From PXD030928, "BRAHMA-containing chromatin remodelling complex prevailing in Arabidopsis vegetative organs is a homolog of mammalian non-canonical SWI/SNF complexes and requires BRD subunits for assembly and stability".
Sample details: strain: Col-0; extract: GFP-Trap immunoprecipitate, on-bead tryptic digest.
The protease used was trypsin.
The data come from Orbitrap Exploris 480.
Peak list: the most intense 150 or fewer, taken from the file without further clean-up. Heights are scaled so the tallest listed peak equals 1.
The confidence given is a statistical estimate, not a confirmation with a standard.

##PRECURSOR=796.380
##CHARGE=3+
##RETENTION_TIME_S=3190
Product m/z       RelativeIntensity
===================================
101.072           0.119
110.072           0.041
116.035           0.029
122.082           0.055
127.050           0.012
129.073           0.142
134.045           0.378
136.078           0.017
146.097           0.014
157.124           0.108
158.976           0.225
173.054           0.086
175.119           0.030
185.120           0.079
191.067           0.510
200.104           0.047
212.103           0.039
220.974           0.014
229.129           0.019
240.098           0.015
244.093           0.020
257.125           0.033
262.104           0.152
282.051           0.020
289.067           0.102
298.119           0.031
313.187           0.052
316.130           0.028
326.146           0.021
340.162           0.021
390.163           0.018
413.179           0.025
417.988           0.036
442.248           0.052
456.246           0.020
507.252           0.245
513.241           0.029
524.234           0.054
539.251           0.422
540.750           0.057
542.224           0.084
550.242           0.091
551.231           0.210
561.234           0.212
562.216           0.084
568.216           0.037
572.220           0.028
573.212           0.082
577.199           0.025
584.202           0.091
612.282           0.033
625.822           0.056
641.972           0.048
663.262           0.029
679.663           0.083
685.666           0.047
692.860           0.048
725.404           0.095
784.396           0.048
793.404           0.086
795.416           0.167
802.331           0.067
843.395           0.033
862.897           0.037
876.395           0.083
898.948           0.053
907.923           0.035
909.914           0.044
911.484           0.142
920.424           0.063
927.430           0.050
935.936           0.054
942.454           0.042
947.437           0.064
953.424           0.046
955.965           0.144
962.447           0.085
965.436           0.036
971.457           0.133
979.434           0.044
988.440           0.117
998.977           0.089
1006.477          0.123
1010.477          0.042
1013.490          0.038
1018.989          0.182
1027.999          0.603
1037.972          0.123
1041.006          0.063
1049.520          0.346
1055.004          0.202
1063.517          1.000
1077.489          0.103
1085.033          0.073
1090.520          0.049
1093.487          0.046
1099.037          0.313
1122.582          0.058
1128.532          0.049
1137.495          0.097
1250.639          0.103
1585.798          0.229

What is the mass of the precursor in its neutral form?
Mass (neutral) 2386.118 Da, computed as (m/z − 1.00728) × 3.

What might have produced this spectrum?
LAQQQRWPNQPTHPNNSGAAGD (confidence 0.99)

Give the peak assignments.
[(134.045, "y1"), (191.067, "y2"), (262.104, "y3"), (390.163, "y5"), (802.331, "y9"), (1137.495, "y12"), (909.914, "y17^2"), (1037.972, "y19^2"), (313.187, "b3"), (725.404, "b6"), (911.484, "b7"), (456.246, "b7^2"), (1122.582, "b9"), (1250.639, "b10"), (625.822, "b10^2"), (1585.798, "b13"), (793.404, "b13^2"), (898.948, "b15^2"), (955.965, "b16^2"), (1027.999, "b18^2"), (1063.517, "b19^2"), (1099.037, "b20^2"), (116.035, "y1-18"), (173.054, "y2-18"), (244.093, "y3-18"), (965.436, "y18-17^2"), (1093.487, "y20-17^2"), (784.396, "b13-18^2"), (1018.989, "b18-18^2"), (1055.004, "b19-17^2"), (1090.520, "b20-17^2"), (200.104, "AQ internal"), (212.103, "PN internal"), (229.129, "QQ-28 internal"), (257.125, "QQ internal"), (326.146, "PNN internal"), (340.162, "PNQ internal"), (413.179, "PNNS internal"), (101.072, "Q immonium"), (110.072, "H immonium")]

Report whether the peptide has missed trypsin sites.
No cut occurred after R6, so the count is 1.

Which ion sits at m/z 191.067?
The signal at m/z 191.067 corresponds to y2, namely the last 2 residues (GD), charge 1+.

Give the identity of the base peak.
m/z 1063.517 is due to b19^2, that is, the first 19 residues (LAQQQRWPNQPTHPNNSGA), charge 2+.

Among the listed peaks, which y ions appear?
y1, y2, y3, y5, y9, y12, y17 and y19.